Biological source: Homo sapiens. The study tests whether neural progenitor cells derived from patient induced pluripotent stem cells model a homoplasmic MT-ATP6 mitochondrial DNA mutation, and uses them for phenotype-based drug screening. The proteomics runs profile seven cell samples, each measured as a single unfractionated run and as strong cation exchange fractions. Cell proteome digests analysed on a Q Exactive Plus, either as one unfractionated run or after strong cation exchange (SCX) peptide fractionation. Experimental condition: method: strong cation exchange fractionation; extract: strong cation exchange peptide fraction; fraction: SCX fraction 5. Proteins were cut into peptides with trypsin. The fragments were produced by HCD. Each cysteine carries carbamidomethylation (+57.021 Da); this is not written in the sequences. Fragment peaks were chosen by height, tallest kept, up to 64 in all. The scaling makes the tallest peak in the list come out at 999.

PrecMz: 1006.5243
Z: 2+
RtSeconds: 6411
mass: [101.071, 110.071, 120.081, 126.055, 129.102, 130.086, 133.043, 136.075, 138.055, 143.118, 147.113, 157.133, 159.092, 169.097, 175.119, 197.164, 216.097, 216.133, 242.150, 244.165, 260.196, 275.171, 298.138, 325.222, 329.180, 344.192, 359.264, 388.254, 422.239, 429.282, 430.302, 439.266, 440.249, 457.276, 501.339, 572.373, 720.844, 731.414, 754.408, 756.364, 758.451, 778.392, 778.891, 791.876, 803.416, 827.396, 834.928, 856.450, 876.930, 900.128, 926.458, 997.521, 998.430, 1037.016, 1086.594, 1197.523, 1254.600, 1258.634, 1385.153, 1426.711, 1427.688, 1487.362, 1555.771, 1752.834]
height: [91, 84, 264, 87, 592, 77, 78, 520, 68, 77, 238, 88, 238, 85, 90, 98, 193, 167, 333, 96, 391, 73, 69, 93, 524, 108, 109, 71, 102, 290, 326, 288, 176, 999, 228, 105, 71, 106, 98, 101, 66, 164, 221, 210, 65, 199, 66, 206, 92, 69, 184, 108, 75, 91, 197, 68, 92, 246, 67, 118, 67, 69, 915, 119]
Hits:
- KSQLPAEGDAGAEWAAAVLK (high, 99%)
Backbone bonds with an ion: 12 of 19
Observed mass: 2011.034 Da
Stretches of unproven order: K1-S2, P5-E7, G8-D9, A10-E13
Peak assignments:
mz,ion
101.071,imm(Q)
129.102,y1-H2O
130.086,y1-NH3
147.113,y1
159.092,imm(W)
169.097,PA internal
216.097,SQ internal
216.133,b2
242.150,QL internal
260.196,y2
298.138,PAE internal
329.180,SQL internal
344.192,b3
359.264,y3
429.282,a4
430.302,y4
439.266,b4-H2O
440.249,b4-NH3
457.276,b4
501.339,y5
572.373,y6
720.844,b14 2+
754.408,b7
756.364,b15 2+
758.451,y7
778.392,y16 2+
778.891,y16 2+ iso1
791.876,b16 2+
827.396,b17 2+
834.928,y17 2+
876.930,b18 2+
926.458,b9
997.521,prec-H2O 2+
1086.594,y11
1254.600,b13
1258.634,y13
1555.771,y16
1752.834,b18